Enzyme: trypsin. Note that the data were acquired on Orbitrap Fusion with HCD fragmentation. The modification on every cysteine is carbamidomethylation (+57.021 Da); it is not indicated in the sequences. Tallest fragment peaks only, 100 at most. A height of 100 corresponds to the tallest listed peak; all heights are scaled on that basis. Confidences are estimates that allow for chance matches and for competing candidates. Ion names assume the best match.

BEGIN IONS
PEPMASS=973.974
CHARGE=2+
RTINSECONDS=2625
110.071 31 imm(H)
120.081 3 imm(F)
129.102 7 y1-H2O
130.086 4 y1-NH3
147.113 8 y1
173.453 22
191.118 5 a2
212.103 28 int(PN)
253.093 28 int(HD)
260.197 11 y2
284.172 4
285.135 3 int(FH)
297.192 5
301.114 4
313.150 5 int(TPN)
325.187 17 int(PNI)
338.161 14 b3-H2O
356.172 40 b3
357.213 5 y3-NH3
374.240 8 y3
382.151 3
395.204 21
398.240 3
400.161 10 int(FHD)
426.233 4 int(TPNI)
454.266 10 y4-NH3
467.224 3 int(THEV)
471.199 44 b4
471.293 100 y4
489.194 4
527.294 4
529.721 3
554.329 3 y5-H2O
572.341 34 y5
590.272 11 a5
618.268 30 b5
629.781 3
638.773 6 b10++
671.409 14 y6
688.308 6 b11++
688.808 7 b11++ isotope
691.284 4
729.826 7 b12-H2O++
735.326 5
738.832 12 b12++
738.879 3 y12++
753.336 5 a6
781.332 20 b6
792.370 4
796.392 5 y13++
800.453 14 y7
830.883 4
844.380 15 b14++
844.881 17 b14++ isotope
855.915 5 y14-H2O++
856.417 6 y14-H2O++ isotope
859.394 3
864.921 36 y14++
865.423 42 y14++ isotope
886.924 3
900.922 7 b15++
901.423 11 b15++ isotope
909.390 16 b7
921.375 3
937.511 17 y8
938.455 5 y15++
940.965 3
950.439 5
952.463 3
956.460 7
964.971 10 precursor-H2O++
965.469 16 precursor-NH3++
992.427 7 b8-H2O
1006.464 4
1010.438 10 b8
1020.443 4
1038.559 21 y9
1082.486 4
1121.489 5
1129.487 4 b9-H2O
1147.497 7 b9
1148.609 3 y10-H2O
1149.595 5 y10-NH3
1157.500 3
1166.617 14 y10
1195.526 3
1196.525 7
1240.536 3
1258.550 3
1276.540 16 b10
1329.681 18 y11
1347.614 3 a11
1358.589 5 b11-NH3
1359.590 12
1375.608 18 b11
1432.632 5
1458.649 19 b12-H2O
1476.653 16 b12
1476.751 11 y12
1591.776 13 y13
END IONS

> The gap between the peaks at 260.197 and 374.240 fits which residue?
The peaks are 114.043 apart, matching asparagine (N) with residue mass 114.043.

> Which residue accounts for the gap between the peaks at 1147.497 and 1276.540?
The distance between the peaks is 129.043, which fits the residue mass of glutamate (E), 129.043.

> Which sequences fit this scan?
* AFHDFYQTHEVTPNIK: 99%

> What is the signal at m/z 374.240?
The ion y3 gives the peak at m/z 374.240; it corresponds to the last 3 residues (NIK), charge 1+.